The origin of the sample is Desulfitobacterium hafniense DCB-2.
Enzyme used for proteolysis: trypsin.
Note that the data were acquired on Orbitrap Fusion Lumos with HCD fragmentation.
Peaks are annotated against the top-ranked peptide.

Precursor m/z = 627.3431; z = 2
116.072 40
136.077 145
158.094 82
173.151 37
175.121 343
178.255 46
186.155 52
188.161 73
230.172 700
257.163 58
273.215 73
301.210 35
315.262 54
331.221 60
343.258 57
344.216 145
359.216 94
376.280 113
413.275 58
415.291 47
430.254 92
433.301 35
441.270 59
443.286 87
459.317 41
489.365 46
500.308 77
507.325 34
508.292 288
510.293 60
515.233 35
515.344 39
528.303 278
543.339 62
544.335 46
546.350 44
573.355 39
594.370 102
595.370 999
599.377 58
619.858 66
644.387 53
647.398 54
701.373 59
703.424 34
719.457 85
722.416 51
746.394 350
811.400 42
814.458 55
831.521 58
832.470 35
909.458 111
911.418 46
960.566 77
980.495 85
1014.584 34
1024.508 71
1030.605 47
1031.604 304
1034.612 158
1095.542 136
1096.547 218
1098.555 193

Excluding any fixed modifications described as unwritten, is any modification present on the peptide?
Yes, the peptide bears a TMT 6/10/11-plex tag on the N-terminus.

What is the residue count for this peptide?
9 amino acid residues.

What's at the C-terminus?
R, that is, arginine.

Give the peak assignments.
  136.077 imm. Y
  158.094 y1-NH3
  175.121 y1
  230.172 cleaved tag
  257.163 y2-NH3
  344.216 b1
  415.291 a2
  443.286 b2
  508.292 y4
  544.335 b3
  746.394 b5
  811.400 y7
  909.458 b6
  980.495 b7

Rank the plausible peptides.
#1 [+229.1629]-NVTSDYAVR (confidence 99%)

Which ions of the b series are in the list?
b1, b2, b3, b5, b6 and b7.

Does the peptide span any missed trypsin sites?
No.